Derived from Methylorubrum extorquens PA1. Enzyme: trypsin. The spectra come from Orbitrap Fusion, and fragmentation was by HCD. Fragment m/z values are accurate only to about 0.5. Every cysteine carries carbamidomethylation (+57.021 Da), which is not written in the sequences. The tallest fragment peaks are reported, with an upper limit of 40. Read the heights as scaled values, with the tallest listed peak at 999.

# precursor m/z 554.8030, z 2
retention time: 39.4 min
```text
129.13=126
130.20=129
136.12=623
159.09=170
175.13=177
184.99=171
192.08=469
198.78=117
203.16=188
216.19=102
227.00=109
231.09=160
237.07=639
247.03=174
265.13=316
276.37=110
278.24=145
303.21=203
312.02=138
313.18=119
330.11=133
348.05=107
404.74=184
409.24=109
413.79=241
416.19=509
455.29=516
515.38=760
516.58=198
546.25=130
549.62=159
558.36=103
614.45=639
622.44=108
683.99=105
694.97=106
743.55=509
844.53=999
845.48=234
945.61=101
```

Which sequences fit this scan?
YTTEVVLQR (prob. 99%)

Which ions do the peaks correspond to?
{"y1": 175.13, "a2": 237.07, "b2": 265.13, "y2": 303.21, "y3": 416.19, "y4": 515.38, "y5": 614.45, "y6": 743.55, "y7": 844.53, "y7 13C": 845.48, "y8": 945.61}

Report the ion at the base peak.
Ion: y7. m/z: 844.53. Corresponds to the last 7 residues (TEVVLQR), charge 1+.

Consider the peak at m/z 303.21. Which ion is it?
m/z 303.21 is identified as y2, representing the last 2 residues (QR), charge 1+.

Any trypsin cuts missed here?
Missed cleavages: none.

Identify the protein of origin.
Single-stranded DNA-binding protein (ssb, A0A2N9AS97), residues 98 to 106 (not unique: other genes encoding it, 1).